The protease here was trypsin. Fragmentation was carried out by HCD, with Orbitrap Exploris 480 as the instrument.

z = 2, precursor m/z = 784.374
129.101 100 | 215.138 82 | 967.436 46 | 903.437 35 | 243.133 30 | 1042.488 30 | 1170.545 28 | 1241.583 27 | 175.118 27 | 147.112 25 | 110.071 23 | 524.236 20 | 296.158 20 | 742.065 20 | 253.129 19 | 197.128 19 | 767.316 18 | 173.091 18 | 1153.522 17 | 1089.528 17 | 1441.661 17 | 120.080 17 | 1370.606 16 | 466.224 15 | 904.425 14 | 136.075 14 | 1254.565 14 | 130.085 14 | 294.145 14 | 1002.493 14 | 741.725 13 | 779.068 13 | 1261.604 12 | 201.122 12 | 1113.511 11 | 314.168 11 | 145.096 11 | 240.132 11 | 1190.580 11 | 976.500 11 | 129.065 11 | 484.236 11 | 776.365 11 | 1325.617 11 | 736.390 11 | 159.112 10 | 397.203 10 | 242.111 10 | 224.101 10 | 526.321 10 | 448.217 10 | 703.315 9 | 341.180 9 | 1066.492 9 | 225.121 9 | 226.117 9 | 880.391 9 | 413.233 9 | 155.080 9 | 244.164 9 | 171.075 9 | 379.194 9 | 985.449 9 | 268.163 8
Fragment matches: y1+ 147.112 | y2+ 294.145 | y4+ 524.236 | y6+ 767.316 | y7+ 880.391 | y8+ 967.436 | y9+ 1066.492 | y10+ 1153.522 | y11+ 1254.565 | y12+ 1325.617 | b2+ 243.133 | b3+ 314.168 | y1-H2O+ 129.101 | y1-NH3+ 130.085 | y6-CH4SO+ 703.315 | y8-CH4SO+ 903.437 | y9-CH4SO+ 1002.493 | y10-CH4SO+ 1089.528 | y11-CH4SO+ 1190.580 | b2-H2O+ 225.121 | b3-H2O+ 296.158 | b4-H2O+ 397.203 | b5-H2O+ 484.236 | a2+ 215.138
Peptide: EIATSVSLNETEM(ox)K [99%]
Modifications: oxidation on M13
Calculated monoisotopic mass: 1566.7447 Da
Matched intensity: 50%
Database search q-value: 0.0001
Neutral mass: 1566.733 Da
Order taken from the database: E1-I2, N9-E10, T11-E12